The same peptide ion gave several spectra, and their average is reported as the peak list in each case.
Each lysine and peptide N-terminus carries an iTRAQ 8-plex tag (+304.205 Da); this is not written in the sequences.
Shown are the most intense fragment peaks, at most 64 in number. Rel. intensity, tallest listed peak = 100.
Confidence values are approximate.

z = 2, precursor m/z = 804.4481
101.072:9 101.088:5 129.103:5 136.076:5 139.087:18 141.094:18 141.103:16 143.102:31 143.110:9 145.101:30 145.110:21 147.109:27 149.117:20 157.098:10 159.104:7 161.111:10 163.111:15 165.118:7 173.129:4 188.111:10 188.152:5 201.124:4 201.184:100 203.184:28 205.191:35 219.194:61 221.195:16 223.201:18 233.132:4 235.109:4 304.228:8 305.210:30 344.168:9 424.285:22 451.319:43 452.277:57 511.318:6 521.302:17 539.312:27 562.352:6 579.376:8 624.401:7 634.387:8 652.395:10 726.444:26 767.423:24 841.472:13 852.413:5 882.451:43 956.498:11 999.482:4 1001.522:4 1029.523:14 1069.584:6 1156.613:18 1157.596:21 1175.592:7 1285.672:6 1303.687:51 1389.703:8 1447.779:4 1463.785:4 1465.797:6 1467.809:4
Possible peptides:
- FSIDDFQK: 99%
Elemental formula: C60[13C]14H114N16[15N]2O21
Calculated monoisotopic mass: 1606.8816 Da
Share of listed intensity explained: 37%
Backbone bonds with an ion: 7 of 7
Order taken from the database: none
Annotated peaks:
101.072 9 Imm-Q
101.088 5 unknown
129.103 5 unknown
136.076 5 unknown
139.087 18 unknown
141.094 18 unknown
141.103 16 unknown
143.102 31 unknown
143.110 9 unknown
145.101 30 unknown
145.110 21 unknown
147.109 27 unknown
149.117 20 unknown
157.098 10 unknown
159.104 7 unknown
161.111 10 unknown
163.111 15 unknown
165.118 7 unknown
173.129 4 unknown
188.111 10 unknown
188.152 5 unknown
201.124 4 unknown
201.184 100 unknown
203.184 28 unknown
205.191 35 unknown
219.194 61 unknown
221.195 16 unknown
223.201 18 unknown
233.132 4 unknown
235.109 4 unknown
304.228 8 unknown
305.210 30 tag ion
344.168 9 unknown
424.285 22 a1+
451.319 43 y1+
452.277 57 b1+
511.318 6 a2+
521.302 17 b2-H2O+
539.312 27 b2+
562.352 6 y2-NH3+
579.376 8 y2+
624.401 7 a3+
634.387 8 b3-H2O+
652.395 10 b3+
726.444 26 y3+
767.423 24 b4+
841.472 13 y4+
852.413 5 unknown
882.451 43 b5+
956.498 11 y5+
999.482 4 unknown
1001.522 4 a6+
1029.523 14 b6+
1069.584 6 y6+
1156.613 18 y7+
1157.596 21 unknown
1175.592 7 unknown
1285.672 6 unknown
1303.687 51 unknown
1389.703 8 unknown
1447.779 4 unknown
1463.785 4 unknown
1465.797 6 unknown
1467.809 4 unknown

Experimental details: Biological source: Escherichia coli. The experiment used HCD for fragmentation.